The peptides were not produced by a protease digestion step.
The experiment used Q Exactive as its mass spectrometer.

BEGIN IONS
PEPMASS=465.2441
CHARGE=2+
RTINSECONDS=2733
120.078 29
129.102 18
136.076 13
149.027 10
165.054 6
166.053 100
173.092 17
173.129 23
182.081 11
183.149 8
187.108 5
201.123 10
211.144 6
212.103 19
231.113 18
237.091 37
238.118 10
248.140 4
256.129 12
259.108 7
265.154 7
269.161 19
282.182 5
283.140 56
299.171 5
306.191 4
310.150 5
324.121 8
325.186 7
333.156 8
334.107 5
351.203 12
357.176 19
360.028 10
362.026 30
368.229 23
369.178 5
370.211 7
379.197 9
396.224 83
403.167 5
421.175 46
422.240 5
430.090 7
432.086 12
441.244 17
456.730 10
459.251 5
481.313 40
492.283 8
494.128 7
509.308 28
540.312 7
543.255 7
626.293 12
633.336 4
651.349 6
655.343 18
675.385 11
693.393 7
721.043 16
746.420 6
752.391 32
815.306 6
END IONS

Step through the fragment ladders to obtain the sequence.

With m/z 465.2441 and charge 2+, the precursor has a neutral mass of 928.474 Da.

y ions: C-terminus first, starting mass water plus a proton (19.018):
y1 166.053: +147.035 = M(+15.99)
y2 237.091: +71.038 = A
y3 324.121: +87.030 = S
y4 421.175: +97.054 = P
The last y ion falls 508.31 short of MH+, which corresponds to residues not identified by this step

The b-ion series, read from the N-terminus, with a start of 1.007 (one proton):
b2 211.144: +210.137 = a gap, perhaps L/I + P
b3 325.186: +114.042 = N
b4 396.224: +71.038 = A
b5 509.308: +113.084 = L/I
b7 693.393: +184.085 = a gap, perhaps P + S
Step from the last b ion to MH+ less water: 218.08 = a gap, perhaps A + M(+15.99), or M + S

So far the sequence reads (210.137 Da)NALPSAM(ox), with masses in place of the unread parts. I and L are not distinguished.

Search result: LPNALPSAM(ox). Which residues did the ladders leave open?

LP accounts for the 210.137 gap (calc. 210.137).
Whole peptide: calculated 928.469 Da, measured 928.474.

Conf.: 0.99
Peaks accounted for: 166.053 y1, 173.092 y2-CH4SO, 183.149 a2, 211.144 b2, 237.091 y2, 238.118 internal-PSA-H2O, 256.129 internal-PSA, 282.182 internal-ALP, 283.140 internal-PNA, 299.171 internal-NAL, 324.121 y3, 325.186 b3, 357.176 y4-CH4SO, 368.229 a4, 379.197 b4-NH3, 396.224 b4, 403.167 y4-H2O, 421.175 y4, 456.730 parent-NH3(2+), 481.313 a5, 492.283 b5-NH3, 509.308 b5, 655.343 y7-CH4SO, 675.385 b7-H2O, 693.393 b7, 746.420 b8-H2O, 752.391 y8-CH4SO